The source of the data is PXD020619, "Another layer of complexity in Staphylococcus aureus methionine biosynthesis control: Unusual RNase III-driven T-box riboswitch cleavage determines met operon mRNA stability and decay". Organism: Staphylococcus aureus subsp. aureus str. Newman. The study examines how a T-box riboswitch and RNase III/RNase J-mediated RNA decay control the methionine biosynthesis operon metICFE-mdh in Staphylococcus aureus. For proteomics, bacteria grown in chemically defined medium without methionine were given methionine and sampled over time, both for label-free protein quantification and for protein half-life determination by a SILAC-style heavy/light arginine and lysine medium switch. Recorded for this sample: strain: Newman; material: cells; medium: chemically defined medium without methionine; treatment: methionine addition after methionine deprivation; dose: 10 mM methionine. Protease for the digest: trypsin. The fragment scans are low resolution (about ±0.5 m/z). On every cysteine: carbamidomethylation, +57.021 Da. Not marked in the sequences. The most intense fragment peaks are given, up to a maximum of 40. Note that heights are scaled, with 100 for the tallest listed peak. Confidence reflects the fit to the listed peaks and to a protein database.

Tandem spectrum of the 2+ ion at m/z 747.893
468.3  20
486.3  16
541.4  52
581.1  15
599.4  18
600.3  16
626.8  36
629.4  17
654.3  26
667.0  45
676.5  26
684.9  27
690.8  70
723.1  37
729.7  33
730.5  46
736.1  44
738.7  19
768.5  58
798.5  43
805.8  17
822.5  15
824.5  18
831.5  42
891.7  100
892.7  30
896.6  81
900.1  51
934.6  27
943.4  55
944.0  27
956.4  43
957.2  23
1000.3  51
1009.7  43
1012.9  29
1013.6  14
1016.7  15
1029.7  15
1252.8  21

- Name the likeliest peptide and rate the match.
  IENELQNLNELR[Label:13C(6)15N(4)]
ID confidence: high, 99%

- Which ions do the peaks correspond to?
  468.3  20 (b4-H2O)
486.3  16 (b4)
541.4  52 (y4)
581.1  15 (unknown)
599.4  18 (b5)
600.3  16 (unknown)
626.8  36 (y10++)
629.4  17 (unknown)
654.3  26 (y5)
667.0  45 (unknown)
676.5  26 (unknown)
684.9  27 (unknown)
690.8  70 (unknown)
723.1  37 (unknown)
729.7  33 (unknown)
730.5  46 (unknown)
736.1  44 (unknown)
738.7  19 (p-H2O++)
768.5  58 (y6)
798.5  43 (unknown)
805.8  17 (unknown)
822.5  15 (unknown)
824.5  18 (b7-NH3)
831.5  42 (unknown)
891.7  100 (unknown)
892.7  30 (unknown)
896.6  81 (y7)
900.1  51 (unknown)
934.6  27 (unknown)
943.4  55 (unknown)
944.0  27 (unknown)
956.4  43 (unknown)
957.2  23 (unknown)
1000.3  51 (unknown)
1009.7  43 (y8)
1012.9  29 (unknown)
1013.6  14 (unknown)
1016.7  15 (unknown)
1029.7  15 (unknown)
1252.8  21 (y10)

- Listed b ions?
  b4 and b5.

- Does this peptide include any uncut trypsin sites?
  It has none.

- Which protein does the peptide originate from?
  Uncharacterized protein (NWMN_0414, A0A0H3K716), residues 23 to 34.

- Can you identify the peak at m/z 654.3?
  You are looking at y5 at m/z 654.3, which corresponds to the last 5 residues (LNELR), charge 1+.